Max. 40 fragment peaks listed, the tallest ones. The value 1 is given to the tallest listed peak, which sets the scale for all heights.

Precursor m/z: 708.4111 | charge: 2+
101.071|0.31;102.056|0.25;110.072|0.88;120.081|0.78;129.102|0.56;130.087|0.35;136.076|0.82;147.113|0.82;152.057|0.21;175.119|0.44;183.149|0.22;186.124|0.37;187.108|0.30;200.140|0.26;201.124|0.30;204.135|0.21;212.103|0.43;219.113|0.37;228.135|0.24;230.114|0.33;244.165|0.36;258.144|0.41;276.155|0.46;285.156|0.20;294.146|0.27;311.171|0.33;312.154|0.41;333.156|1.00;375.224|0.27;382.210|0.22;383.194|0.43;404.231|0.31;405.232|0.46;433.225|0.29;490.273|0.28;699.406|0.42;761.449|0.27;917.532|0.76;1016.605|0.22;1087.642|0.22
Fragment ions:
y1	147.11
y2	276.16
y3	375.22
y6	761.45
y8	917.53
y9	1016.61
y10	1087.64
b2	230.11
y1-H2O	129.10
y1-NH3	130.09
y2-H2O	258.14
b2-H2O	212.10
b3-H2O	311.17
b3-NH3	312.15
b4-H2O	382.21
b4-NH3	383.19
a1	101.07
parent-H2O++	699.41
internal SV	187.11
internal TV	201.12
internal AVG	228.14
imm(E)	102.06
Sequences that fit:
- QTVAVGVIK(cm)SVEK [likely]
Measured neutral mass: 1414.808 Da

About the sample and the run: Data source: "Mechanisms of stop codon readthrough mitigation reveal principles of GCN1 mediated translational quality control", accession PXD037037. The study covers Caenorhabditis elegans and Homo sapiens. The proteins were cleaved with trypsin. Fragmentation: HCD; instrument: Q Exactive HF.